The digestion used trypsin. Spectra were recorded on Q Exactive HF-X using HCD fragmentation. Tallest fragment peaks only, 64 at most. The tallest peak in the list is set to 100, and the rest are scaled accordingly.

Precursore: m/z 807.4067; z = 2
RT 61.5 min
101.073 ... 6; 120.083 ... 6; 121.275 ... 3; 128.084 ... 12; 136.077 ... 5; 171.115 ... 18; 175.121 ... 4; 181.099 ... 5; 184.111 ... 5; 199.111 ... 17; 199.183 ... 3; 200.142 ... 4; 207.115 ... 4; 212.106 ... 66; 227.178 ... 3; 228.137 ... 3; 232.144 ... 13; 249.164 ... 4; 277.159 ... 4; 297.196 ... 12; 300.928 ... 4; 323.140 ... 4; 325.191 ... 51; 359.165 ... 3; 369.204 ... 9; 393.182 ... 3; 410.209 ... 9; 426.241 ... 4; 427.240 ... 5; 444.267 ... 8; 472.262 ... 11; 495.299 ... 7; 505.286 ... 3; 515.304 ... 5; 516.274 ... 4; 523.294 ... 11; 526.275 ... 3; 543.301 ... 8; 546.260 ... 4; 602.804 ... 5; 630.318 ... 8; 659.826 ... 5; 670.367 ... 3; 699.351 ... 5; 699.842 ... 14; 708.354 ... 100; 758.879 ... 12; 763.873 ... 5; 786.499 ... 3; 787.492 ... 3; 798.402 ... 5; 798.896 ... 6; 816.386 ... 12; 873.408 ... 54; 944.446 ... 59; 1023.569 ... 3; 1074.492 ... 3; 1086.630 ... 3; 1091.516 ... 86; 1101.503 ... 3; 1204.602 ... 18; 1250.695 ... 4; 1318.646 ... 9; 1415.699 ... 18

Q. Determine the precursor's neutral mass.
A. 1612.799 Da, calculated as (m/z − 1.00728) × 2.

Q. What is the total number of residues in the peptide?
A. Residues: 15.

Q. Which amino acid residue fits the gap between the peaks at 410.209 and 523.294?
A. Subtraction gives 113.085, which matches the residue mass of leucine or isoleucine (L/I) (113.084).

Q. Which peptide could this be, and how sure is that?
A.
  PTPNIFAGGENFHGR - confident, 99%

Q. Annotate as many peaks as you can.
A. y13 2+ at 708.354, y10 at 1091.516, PN internal at 212.106, y9 at 944.446, y8 at 873.408, PNI internal at 325.191, y13 at 1415.699, y11 at 1204.602, a2 at 171.115, b2 at 199.111, y13-NH3 2+ at 699.842, y2 at 232.144, y14 2+ at 758.879, y7 at 816.386, PNIF internal at 472.262, b5 at 523.294, b4 at 410.209, y12 at 1318.646, y3 at 369.204, PNIFA internal at 543.301, y5 at 630.318, a5 at 495.299, precursor-NH3 2+ at 798.896, Imm-F at 120.083, y11 2+ at 602.804, b2-H2O at 181.099, precursor-H2O 2+ at 798.402, y13-H2O 2+ at 699.351, y12 2+ at 659.826, PN-CO internal at 184.111, y4 at 516.274, NI-CO internal at 200.142, y1 at 175.121, TPNI internal at 426.241, y10 2+ at 546.260, b5-H2O at 505.286, NI internal at 228.137, b6 at 670.367, y10-NH3 at 1074.492, b4-NH3 at 393.182

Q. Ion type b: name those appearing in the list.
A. b2, b4, b5 and b6.

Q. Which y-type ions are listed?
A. y1, y2, y3, y4, y5, y7, y8, y9, y10, y11, y12, y13 and y14.

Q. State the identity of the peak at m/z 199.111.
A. Assignment for m/z 199.111: b2, i.e. the first 2 residues (PT), charge 1+.